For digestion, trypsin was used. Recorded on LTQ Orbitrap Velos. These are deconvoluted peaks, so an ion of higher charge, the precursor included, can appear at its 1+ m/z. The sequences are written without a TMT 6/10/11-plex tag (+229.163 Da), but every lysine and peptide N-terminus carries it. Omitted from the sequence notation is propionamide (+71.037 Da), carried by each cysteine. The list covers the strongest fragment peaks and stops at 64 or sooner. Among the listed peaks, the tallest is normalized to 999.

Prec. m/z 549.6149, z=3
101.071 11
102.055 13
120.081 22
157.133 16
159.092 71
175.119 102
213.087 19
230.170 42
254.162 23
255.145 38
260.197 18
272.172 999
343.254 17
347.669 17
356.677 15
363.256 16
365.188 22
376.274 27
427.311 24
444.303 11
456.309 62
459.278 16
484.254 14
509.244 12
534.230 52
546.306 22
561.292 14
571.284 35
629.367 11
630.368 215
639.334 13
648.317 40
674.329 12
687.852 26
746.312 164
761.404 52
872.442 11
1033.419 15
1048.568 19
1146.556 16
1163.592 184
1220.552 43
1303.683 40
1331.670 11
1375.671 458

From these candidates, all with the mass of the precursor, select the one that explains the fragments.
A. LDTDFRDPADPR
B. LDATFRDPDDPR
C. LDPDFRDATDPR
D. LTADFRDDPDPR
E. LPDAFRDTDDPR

D
Matched b and y ions per candidate: 4 for A, 7 for B, 4 for C, 10 for D and 4 for E.

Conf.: very strong
Fragment annotation:
272.172,y2
1375.671,b10
630.368,b4
1163.592,b8
175.119,y1
534.230,int DFRD
230.170,whole tag
255.145,y2-NH3
254.162,y2-H2O
120.081,Imm-F
1048.568,b7
213.087,int DP
343.254,b1
1146.556,b8-NH3
484.254,y4
509.244,y8++
444.303,b2